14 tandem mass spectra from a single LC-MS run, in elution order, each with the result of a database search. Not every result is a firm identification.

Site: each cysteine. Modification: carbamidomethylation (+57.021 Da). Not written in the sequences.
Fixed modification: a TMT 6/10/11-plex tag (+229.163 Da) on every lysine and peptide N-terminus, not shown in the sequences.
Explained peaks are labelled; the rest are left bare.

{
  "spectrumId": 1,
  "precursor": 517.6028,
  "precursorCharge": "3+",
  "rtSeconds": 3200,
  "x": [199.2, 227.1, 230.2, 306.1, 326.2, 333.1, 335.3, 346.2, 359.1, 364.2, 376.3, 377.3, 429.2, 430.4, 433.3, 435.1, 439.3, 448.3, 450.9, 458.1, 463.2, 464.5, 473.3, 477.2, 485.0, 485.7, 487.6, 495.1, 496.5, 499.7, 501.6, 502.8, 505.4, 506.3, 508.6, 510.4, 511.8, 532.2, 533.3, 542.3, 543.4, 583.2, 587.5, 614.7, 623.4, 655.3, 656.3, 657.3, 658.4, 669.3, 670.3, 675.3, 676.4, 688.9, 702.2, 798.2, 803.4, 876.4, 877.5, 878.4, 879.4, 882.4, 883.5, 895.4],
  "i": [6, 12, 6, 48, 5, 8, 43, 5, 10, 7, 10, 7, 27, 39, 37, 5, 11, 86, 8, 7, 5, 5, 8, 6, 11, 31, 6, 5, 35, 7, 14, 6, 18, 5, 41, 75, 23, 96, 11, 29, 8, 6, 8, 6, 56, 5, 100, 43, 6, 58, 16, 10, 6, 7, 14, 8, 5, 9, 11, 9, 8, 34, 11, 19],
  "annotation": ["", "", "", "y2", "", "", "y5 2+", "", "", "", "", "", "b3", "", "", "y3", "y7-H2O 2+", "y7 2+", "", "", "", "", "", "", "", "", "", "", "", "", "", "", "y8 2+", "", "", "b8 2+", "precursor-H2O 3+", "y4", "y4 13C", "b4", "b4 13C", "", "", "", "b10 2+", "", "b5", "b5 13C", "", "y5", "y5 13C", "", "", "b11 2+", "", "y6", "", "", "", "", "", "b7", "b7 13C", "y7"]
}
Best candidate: AGALNPEHPQ[Deamidated]MR
ID confidence: 99%
Mass error: -0.5 ppm

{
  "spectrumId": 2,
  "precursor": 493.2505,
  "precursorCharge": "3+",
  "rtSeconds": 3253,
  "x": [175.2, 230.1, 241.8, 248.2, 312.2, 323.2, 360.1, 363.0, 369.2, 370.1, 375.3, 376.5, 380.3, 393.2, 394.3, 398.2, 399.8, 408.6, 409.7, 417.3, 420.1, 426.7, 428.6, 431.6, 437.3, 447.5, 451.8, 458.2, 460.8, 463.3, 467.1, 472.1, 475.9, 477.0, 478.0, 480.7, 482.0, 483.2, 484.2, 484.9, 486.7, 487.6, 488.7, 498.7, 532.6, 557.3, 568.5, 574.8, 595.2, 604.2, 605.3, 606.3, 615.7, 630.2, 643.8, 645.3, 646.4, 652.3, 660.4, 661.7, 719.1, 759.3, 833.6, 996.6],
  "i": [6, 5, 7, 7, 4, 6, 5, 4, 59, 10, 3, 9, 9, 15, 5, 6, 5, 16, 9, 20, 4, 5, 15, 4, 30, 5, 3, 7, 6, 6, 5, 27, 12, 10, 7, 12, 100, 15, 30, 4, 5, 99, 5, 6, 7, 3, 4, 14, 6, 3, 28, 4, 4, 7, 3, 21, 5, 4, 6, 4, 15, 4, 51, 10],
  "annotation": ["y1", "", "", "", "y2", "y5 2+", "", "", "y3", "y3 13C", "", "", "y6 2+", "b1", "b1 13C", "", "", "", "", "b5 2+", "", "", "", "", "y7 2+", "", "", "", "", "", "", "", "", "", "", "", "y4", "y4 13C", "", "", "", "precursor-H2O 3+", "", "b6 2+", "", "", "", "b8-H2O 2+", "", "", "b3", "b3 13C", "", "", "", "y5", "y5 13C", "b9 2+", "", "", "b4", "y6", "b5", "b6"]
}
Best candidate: YPN[Deamidated]NNYLGHR
ID confidence: 90%
Also possible: YPNN[Deamidated]NYLGHR - 5%
Positional isomers that this scan does not fully resolve.
Mass error: -1.1 ppm

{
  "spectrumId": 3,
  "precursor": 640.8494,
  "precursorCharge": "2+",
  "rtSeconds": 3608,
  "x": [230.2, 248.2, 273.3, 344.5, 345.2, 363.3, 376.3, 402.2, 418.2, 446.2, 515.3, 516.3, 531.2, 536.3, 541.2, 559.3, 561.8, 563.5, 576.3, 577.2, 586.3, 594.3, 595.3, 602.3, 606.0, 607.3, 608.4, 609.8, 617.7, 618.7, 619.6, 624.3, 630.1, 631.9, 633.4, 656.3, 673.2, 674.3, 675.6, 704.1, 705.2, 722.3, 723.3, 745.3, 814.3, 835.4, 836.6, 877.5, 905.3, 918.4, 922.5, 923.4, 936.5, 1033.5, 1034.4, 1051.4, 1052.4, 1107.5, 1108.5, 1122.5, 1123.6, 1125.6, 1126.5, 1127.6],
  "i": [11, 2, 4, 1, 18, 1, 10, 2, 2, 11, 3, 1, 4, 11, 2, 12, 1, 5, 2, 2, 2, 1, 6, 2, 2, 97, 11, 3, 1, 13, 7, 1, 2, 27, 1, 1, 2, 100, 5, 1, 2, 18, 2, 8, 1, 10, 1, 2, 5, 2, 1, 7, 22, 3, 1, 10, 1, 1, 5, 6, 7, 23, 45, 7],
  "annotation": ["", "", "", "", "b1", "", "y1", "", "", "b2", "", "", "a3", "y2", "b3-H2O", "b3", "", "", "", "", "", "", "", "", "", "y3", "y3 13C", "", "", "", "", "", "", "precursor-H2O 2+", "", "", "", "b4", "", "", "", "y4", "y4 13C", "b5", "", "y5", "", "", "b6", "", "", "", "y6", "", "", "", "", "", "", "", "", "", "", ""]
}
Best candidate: DTLDACK
ID confidence: 99%
Mass error: -0.4 ppm
Specificity: one end was not made by the enzyme

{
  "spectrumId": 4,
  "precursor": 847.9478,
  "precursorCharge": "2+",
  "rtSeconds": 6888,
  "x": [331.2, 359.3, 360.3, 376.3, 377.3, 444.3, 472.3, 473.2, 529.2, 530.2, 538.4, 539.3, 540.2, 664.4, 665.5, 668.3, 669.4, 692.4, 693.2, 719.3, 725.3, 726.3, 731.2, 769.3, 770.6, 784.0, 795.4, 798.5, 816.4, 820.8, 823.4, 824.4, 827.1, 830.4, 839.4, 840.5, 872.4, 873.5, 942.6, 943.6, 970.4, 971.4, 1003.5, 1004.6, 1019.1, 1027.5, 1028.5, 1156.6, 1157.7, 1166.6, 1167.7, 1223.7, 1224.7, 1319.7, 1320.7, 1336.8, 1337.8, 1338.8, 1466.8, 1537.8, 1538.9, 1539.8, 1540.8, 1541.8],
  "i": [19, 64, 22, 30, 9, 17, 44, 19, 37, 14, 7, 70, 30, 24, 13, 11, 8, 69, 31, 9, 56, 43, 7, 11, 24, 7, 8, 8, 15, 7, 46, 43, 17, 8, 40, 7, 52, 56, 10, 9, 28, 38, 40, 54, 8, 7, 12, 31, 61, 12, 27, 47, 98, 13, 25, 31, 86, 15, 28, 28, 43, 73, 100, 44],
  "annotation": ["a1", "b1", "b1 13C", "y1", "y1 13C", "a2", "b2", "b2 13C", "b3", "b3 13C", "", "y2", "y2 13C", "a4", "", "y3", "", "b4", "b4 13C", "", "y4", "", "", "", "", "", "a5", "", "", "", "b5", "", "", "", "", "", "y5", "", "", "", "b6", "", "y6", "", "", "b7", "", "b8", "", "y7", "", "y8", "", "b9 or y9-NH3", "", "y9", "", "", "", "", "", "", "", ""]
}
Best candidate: EIGYMFGQ[Deamidated]YK
ID confidence: 99%
Mass error: +1.1 ppm

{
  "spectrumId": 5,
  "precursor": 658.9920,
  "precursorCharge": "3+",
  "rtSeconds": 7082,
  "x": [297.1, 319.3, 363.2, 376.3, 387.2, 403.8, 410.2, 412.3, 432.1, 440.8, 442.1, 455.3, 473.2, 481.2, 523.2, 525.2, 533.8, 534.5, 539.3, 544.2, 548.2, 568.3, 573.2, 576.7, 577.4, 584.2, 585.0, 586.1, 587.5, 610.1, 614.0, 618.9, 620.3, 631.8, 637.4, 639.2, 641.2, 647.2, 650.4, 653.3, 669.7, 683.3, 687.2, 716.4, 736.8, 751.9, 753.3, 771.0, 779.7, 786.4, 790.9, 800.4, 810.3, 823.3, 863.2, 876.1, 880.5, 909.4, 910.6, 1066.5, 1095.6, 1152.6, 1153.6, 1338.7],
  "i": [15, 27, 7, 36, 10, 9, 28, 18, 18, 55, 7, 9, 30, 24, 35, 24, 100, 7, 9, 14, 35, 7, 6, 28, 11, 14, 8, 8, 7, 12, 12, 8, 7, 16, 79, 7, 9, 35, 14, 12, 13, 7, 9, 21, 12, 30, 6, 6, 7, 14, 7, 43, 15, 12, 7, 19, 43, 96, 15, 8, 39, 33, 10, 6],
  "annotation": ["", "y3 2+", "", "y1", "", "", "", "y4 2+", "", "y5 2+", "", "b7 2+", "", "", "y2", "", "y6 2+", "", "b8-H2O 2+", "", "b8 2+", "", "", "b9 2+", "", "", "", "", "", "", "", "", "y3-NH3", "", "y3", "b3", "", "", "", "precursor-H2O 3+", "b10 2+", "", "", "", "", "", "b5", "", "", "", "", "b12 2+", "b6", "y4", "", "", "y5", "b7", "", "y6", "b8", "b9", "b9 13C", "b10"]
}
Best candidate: YMN[Deamidated]GGGVWGWNM[Oxidation]K
ID confidence: 80%

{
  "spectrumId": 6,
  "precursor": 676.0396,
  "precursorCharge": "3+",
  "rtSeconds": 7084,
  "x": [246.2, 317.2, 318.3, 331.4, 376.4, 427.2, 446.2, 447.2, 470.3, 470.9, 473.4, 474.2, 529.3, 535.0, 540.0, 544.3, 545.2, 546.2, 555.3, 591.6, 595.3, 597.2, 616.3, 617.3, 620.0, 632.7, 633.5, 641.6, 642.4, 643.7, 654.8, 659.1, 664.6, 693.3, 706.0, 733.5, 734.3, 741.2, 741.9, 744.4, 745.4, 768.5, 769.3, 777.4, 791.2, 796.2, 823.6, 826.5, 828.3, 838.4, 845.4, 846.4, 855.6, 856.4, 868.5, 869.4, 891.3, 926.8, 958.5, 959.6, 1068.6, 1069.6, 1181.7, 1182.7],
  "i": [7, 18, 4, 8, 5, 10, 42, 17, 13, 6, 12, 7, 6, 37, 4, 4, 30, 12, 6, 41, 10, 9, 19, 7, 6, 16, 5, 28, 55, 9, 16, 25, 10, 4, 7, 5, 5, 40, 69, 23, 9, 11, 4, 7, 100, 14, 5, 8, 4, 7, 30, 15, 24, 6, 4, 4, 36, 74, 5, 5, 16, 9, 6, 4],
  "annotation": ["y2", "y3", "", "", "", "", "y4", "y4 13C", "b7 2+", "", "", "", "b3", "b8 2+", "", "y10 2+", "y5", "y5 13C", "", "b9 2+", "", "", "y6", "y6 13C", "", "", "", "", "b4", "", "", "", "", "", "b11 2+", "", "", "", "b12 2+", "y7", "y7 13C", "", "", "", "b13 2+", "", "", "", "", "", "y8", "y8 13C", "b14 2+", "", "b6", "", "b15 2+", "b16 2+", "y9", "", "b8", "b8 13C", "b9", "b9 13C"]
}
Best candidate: TPTLPQ[Deamidated]AEITQAVEAAR
ID confidence: 95%
Mass error: +1.2 ppm

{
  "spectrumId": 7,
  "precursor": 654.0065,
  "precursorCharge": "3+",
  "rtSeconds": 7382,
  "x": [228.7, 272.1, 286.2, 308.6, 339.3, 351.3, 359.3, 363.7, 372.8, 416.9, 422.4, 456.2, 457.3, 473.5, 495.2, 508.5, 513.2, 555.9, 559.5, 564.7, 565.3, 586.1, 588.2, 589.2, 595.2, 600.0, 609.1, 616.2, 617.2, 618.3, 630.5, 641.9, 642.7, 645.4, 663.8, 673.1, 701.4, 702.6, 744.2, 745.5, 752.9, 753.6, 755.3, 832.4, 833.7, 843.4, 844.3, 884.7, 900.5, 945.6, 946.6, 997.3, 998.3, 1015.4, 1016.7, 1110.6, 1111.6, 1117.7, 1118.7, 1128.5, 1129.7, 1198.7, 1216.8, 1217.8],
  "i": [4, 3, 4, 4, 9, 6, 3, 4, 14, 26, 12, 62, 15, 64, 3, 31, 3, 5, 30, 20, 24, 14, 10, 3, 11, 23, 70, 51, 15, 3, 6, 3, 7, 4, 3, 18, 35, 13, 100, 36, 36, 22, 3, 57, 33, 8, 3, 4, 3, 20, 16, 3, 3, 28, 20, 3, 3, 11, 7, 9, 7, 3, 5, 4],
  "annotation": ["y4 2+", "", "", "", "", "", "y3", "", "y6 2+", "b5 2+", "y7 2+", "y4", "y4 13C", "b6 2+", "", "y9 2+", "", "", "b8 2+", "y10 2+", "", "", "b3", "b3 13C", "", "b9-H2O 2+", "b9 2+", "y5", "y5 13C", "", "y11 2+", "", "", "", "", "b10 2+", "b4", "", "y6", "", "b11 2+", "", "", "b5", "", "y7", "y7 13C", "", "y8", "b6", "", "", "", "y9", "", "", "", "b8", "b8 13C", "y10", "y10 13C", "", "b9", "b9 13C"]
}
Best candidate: MLNIMLN[Deamidated]GVQCPPSR
ID confidence: 98%
Mass error: +1.7 ppm

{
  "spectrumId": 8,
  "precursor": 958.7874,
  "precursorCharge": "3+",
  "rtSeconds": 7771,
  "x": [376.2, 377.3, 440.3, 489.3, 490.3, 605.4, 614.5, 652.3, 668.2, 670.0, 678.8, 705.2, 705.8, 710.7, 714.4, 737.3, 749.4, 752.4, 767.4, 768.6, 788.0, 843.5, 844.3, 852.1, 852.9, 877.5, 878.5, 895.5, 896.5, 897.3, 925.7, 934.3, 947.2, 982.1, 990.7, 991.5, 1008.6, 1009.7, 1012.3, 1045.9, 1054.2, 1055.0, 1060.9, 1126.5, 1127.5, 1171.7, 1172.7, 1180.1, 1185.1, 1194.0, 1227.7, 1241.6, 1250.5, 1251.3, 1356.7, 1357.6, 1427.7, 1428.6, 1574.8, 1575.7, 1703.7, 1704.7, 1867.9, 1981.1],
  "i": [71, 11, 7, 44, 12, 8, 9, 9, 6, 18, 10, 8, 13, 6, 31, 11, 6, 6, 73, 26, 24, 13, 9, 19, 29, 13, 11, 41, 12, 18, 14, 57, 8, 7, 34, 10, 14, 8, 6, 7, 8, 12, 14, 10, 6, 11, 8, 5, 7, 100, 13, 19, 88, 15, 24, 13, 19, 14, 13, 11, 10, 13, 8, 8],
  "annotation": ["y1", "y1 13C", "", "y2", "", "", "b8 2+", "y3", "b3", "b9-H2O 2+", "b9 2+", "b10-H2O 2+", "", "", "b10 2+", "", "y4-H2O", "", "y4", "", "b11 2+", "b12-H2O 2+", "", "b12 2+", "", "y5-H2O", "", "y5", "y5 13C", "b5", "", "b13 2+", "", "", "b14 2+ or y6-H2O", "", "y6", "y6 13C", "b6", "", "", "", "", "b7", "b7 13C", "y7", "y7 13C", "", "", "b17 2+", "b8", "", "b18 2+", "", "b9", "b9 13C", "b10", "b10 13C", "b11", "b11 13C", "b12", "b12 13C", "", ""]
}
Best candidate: DYCTQDNTEAFEYLQN[Deamidated]YIK
ID confidence: 90%
Also possible: DYCTQDNTEAFEYLQ[Deamidated]NYIK - 5%
Positional isomers that this scan does not fully resolve.
Mass error: -2.4 ppm

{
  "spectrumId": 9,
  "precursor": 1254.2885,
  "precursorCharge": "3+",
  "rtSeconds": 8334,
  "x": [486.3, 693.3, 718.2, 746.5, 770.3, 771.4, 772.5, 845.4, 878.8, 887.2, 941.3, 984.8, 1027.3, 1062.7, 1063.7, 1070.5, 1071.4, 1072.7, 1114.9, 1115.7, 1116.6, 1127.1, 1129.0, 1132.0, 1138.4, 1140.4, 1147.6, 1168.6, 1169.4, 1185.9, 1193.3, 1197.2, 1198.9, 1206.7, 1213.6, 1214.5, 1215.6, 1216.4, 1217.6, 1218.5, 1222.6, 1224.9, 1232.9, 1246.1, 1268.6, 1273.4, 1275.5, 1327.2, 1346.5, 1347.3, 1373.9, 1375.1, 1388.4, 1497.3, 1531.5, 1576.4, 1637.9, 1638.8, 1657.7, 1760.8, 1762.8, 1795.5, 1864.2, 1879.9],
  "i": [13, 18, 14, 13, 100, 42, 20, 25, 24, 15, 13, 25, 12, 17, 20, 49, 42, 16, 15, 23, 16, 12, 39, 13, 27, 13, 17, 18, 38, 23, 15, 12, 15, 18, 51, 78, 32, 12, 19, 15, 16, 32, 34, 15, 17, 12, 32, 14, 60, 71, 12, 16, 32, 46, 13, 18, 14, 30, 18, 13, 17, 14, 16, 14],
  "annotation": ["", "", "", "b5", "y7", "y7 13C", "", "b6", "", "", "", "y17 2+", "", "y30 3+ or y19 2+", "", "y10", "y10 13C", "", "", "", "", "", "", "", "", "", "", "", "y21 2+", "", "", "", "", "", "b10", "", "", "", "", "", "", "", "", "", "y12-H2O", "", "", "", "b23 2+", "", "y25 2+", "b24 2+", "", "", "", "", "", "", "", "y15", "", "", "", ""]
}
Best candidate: TMNGLVGLVVPNPDGVAHWCQTN[Deamidated]GQDPALAQDR
ID confidence: 85%
Mass error: +3.6 ppm

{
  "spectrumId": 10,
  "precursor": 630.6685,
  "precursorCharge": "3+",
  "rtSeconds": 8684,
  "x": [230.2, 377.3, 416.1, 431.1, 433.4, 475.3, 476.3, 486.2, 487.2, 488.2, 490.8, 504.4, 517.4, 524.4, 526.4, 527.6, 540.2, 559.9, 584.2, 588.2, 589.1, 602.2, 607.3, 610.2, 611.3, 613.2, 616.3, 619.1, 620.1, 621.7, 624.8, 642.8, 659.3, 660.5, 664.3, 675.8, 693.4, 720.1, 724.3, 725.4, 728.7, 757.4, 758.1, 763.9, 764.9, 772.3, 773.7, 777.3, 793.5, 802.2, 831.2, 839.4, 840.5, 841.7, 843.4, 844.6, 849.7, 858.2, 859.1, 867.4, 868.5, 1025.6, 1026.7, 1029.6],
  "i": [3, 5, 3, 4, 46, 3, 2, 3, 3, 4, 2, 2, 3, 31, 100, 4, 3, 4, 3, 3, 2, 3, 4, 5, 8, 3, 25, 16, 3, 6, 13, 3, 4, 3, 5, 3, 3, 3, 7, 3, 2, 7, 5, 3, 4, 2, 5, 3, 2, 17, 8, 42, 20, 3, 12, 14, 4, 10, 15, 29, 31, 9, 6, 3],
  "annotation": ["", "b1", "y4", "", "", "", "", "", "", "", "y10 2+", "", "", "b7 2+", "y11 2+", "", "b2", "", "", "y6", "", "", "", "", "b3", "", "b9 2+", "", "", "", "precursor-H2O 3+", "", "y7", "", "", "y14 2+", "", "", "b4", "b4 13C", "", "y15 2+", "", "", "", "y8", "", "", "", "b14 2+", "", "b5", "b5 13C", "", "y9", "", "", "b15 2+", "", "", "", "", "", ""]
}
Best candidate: FYAIDADAIATAAGLR with a sodium ion in place of a proton (+21.982 Da) (unlocalised)
ID confidence: 90%

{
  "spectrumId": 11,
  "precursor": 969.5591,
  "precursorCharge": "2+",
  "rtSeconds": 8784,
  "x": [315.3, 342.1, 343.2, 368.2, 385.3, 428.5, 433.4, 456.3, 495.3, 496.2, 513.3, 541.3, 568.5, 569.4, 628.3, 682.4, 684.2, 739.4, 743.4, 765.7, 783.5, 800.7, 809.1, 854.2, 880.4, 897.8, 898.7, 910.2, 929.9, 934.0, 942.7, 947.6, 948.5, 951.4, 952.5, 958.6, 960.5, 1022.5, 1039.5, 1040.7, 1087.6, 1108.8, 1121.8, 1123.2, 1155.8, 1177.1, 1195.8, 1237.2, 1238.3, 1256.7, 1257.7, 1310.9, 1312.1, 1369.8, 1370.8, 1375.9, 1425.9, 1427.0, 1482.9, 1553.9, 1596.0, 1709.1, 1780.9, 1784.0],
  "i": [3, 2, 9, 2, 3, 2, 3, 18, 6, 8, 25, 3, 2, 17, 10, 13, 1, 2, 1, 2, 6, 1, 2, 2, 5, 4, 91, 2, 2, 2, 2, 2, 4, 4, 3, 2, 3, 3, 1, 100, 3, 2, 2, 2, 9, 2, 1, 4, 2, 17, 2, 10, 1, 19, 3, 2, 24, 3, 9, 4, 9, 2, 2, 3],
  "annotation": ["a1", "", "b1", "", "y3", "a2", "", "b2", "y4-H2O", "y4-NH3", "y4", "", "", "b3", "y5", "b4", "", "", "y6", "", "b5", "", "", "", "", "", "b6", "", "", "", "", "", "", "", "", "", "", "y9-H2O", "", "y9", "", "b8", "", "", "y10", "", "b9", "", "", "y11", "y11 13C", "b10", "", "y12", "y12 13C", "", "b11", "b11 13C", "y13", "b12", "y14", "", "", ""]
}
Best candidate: LLILTDPLSDN[Deamidated]QPIR
ID confidence: 99%
Mass error: +0.0 ppm

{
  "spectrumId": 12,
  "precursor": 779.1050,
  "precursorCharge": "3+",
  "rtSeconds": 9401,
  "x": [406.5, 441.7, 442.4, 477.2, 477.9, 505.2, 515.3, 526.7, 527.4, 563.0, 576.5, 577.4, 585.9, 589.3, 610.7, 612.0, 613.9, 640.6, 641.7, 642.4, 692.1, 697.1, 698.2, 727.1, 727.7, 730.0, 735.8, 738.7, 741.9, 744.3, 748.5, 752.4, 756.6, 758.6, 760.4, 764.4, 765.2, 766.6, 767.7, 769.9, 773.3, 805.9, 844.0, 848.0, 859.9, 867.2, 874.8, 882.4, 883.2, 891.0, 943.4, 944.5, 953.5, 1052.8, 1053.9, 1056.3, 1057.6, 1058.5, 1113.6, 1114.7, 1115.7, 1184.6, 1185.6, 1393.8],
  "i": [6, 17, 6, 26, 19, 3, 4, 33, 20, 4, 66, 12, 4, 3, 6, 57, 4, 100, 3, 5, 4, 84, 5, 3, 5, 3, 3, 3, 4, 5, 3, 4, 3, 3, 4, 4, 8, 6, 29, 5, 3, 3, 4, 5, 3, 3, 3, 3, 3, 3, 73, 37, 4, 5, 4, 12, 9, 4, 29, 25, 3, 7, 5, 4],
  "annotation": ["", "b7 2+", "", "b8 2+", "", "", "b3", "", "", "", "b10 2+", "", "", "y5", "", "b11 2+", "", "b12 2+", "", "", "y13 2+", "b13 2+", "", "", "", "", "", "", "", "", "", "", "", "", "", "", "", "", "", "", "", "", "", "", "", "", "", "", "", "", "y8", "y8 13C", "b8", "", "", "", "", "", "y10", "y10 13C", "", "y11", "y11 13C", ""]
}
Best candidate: TALPQAAAVVAGLPWADLEGR
ID confidence: 99%
Mass error: +1.4 ppm
Specificity: one end was not made by the enzyme

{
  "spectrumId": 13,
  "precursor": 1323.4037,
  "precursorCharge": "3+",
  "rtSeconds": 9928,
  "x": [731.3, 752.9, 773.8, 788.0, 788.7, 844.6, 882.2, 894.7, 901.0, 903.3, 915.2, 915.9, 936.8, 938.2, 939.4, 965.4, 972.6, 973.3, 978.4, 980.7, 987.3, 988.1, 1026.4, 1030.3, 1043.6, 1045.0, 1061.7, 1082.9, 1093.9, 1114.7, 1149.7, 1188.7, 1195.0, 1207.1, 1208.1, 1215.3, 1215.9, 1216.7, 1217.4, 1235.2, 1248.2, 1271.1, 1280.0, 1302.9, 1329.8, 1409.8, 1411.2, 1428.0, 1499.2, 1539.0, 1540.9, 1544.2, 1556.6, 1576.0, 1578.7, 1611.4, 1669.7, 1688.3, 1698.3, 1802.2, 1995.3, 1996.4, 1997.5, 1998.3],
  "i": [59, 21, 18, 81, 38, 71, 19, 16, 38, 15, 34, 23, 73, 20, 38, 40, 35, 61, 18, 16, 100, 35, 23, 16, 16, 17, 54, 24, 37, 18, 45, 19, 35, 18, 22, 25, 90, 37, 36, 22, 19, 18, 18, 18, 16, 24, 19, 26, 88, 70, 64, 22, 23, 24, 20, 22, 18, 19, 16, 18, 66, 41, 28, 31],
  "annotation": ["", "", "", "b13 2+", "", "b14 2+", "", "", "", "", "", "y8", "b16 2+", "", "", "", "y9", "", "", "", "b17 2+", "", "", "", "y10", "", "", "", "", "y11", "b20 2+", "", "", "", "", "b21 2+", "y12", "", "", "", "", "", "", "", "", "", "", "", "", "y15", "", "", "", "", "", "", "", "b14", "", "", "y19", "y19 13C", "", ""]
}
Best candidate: QAERPAPPSANLLILATPDIMPILTAAGPTNVDLTR picked at isotope +1
ID confidence: 90%

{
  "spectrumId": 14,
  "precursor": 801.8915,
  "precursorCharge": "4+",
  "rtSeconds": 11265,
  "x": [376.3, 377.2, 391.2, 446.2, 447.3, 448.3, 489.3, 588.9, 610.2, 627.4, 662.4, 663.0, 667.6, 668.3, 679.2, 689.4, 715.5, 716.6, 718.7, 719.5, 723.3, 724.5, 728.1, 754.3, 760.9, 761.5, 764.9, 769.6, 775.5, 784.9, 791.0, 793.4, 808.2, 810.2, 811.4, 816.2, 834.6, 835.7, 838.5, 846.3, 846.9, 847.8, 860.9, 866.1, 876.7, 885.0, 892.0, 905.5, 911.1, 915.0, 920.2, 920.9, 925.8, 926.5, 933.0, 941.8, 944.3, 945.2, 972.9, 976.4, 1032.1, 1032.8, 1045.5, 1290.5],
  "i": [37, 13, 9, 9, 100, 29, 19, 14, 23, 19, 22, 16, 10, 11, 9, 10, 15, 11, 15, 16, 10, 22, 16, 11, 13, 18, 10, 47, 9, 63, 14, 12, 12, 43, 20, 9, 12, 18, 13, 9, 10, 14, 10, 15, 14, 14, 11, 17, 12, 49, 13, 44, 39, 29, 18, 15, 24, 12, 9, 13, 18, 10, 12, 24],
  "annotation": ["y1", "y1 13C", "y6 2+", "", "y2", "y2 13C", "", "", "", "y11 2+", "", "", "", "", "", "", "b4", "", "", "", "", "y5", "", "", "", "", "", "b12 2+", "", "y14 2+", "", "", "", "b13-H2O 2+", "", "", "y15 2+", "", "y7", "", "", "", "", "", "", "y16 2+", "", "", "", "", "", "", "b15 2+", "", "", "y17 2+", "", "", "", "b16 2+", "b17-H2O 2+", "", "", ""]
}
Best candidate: DQIESMGGEFLTVN[Deamidated]VTEDGNGGGGYAK
ID confidence: 50%
Also possible: DQIESMGGEFLTVNVTEDGN[Deamidated]GGGGYAK - 40%
Positional isomers that this scan does not fully resolve.

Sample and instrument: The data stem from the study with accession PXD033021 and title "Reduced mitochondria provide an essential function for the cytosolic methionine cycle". The analysed material came from Paratrimastix pyriformis. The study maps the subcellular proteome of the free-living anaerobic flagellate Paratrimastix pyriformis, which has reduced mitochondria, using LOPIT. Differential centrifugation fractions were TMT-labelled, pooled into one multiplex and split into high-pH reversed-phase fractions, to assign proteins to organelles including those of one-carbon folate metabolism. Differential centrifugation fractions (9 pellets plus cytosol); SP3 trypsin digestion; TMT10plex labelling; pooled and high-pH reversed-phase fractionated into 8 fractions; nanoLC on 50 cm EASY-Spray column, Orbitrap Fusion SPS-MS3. Protease: trypsin. Fragmentation: CID; instrument: Orbitrap Fusion. Fragment tolerance: 0.5 m/z.